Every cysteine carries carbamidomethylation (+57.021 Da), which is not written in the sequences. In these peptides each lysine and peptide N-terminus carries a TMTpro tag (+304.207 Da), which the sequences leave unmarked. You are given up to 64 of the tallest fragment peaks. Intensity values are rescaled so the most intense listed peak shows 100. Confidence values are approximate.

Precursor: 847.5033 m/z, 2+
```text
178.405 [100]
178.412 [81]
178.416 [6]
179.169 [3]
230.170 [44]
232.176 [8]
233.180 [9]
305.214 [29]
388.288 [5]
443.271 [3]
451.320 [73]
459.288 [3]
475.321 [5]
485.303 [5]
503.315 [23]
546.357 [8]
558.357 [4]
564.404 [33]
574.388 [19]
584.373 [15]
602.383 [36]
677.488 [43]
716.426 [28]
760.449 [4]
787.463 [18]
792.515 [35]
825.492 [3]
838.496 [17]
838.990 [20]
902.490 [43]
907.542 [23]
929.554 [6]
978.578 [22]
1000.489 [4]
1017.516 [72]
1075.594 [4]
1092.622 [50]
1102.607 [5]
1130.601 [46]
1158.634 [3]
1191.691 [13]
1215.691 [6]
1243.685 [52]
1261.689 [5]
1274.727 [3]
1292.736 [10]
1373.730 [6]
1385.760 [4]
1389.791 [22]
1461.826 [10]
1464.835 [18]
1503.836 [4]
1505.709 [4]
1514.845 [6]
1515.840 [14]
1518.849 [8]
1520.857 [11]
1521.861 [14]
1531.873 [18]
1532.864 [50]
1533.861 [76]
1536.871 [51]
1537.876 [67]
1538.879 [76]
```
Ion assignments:
mz,ion
451.32,y1
564.40,y2
677.49,y3
792.52,y4
907.54,y5
978.58,y6
1092.62,y7
1191.69,y8
1292.74,y9
503.32,b2
602.38,b3
716.43,b4
787.46,b5
902.49,b6
1017.52,b7
1130.60,b8
1243.69,b9
1075.59,y7-NH3
1274.73,y9-H2O
485.30,b2-H2O
584.37,b3-H2O
1000.49,b7-NH3
475.32,a2
574.39,a3
1102.61,a8
1215.69,a9
838.50,parent-H2O²⁺
838.99,parent-NH3²⁺
305.21,intact tag
Proposed sequence: PTVNADDLLK
Match probability: 0.99
Alternative assignments: nothing close
Modifications: only the fixed ones | Error: +0.8 ppm | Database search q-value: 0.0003 | Organism: Homo sapiens | Neutral mass: 1692.992 Da | Residues whose order the peaks leave open: none

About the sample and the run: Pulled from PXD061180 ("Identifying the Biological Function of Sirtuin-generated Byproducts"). Sample species: Homo sapiens. The sample: strain: HCT116; material: cell lysate; extract: soluble fraction after 48-58 °C heat gradient; multiplexed treatments: water control, O-acetyl-ADP-ribose, ADP-ribose, nicotinamide, NAD, AMP (1 mM each). Digestion enzyme: trypsin. Instrument = Orbitrap Fusion Lumos; fragmentation = HCD.